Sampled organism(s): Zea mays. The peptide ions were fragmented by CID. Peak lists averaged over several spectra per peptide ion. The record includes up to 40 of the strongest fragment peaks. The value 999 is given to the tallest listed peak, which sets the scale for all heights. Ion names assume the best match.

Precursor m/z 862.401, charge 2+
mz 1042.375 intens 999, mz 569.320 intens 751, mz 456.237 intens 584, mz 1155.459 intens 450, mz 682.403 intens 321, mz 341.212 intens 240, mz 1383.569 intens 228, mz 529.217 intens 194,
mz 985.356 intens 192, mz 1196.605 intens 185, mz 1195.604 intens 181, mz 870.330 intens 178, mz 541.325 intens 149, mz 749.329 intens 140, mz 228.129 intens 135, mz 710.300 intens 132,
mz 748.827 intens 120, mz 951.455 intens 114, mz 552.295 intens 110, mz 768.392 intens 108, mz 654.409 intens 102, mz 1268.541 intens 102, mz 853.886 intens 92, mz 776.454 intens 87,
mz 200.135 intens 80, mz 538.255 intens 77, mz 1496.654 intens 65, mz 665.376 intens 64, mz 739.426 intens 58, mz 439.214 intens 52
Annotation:
  1042.38 y9
  569.32 b5
  456.24 b4
  1155.46 y10
  682.40 b6
  341.21 b3
  1383.57 y12
  985.36 y8
  870.33 y7
  541.33 a5
  749.33 y13++ M+1
  228.13 b2
  710.30 y6
  748.83 y13++
  552.30 b5-NH3
  654.41 a6
  1268.54 y11
  200.14 a2
  538.26 y4
  1496.65 y13
  665.38 b6-NH3
  739.43 b7
  439.21 b4-NH3
Putative peptide: NLIDIIGDC[Carbamidomethyl]GDEYRA - near certain
Mods: carbamidomethylation on C9
Elemental formula: C72H114N20O27S
Bond coverage: 9 of 14